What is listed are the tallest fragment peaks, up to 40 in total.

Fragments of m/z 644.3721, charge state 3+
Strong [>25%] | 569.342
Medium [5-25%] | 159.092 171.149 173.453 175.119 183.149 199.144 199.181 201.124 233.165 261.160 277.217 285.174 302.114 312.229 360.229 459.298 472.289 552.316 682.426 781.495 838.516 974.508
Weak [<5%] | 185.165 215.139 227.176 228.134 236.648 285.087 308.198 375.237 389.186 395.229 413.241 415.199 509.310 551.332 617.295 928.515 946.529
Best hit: VVIFLTADSFGVLPPISR - 99%
Monoisotopic mass: 1930.0928 Da
Error: +0.9 ppm
Intensity explained: 77%
Precursor neutral mass: 1930.094 Da
Order not shown by the fragments: L5-S9, I16-S17
Fragment ions: 569.342 y_5, 472.289 y_4, 682.426 y_6, 838.516 y_8, 199.144 b_2, 171.149 a_2, 285.174 y_5++, 312.229 b_3, 201.124 internal-IS, 175.119 y_1, 552.316 y_5-NH3, 233.165 internal-IF-CO, 261.160 internal-IF, 459.298 b_4, 781.495 y_7, 360.229 internal-VIF, 215.139 internal-LT, 236.648 y_4++, 308.198 internal-LPP, 228.134 y_4-NH3++, 946.529 b_9, 551.332 y_5-H2O, 395.229 internal-PPIS, 928.515 b_9-H2O, 375.237 y_3

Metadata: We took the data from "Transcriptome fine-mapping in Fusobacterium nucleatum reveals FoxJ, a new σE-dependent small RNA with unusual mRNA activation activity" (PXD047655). The origin of the sample is Fusobacterium nucleatum subsp. nucleatum ATCC 23726. Experimental condition: strain: ATCC 23726; material: cells; genome: NZ_CP028109.1. The proteins underwent trypsin digestion. Spectra from Orbitrap Fusion, fragmentation method HCD.